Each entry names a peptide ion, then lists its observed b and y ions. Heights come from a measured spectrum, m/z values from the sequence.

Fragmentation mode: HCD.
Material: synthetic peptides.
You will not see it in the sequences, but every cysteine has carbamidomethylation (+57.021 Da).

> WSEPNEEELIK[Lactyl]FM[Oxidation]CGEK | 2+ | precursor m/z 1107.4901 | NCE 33
147.113   1000 = y1
274.119   714 = b2
276.155   320 = y2
333.177   750 = y3
403.161   457 = b3
743.299   287 = b6
1811.819   348 = y14

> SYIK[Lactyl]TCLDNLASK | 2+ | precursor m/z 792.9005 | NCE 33
147.113   106 = y1
234.145   278 = y2
251.103   1000 = b2
305.182   255 = y3
364.187   187 = b3
418.266   135 = y4
532.309   305 = y5
564.303   95 = b4
640.813   27 = b10++
647.336   314 = y6
665.350   30 = b5
760.420   247 = y7

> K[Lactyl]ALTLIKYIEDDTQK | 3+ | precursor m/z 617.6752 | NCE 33
147.113   247 = y1
272.160   1000 = b2
275.171   57 = y2
300.192   51 = b5++
385.245   461 = b3
486.292   149 = b4
570.283   134 = y9++
599.376   85 = b5
626.825   215 = y10++
683.367   260 = y11++
788.927   140 = b13++
852.956   56 = b14++
1139.558   579 = y9
1252.642   226 = y10
1365.726   25 = y11

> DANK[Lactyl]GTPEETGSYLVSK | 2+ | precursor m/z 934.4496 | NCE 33
147.113   490 = y1
187.071   160 = b2
234.145   392 = y2
301.114   194 = b3
333.213   264 = y3
446.297   163 = y4
501.230   430 = b4
558.246   81 = b10++
558.252   81 = b5
605.304   121 = y11++
659.299   149 = b6
753.414   129 = y7
854.462   188 = y8
983.504   123 = y9
1209.600   1000 = y11
1310.647   79 = y12
1367.669   371 = y13

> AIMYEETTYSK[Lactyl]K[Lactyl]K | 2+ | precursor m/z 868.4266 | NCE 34
147.113   337 = y1
185.128   1000 = b2
316.169   359 = b3
347.229   602 = y2
547.345   359 = y3
634.377   947 = y4
797.440   562 = y5
898.488   593 = y6
999.536   851 = y7
1128.578   576 = y8
1257.621   912 = y9
1420.684   666 = y10

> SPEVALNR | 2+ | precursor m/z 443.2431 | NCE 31
175.119   284 = y1
185.092   736 = b2
286.679   7 = y5++
289.162   169 = y2
314.135   523 = b3
351.201   4 = y6++
399.727   890 = y7++
402.246   284 = y3
413.203   89 = b4
473.283   1000 = y4
484.240   40 = b5
572.352   916 = y5
701.394   848 = y6
711.367   14 = b7
798.447   53 = y7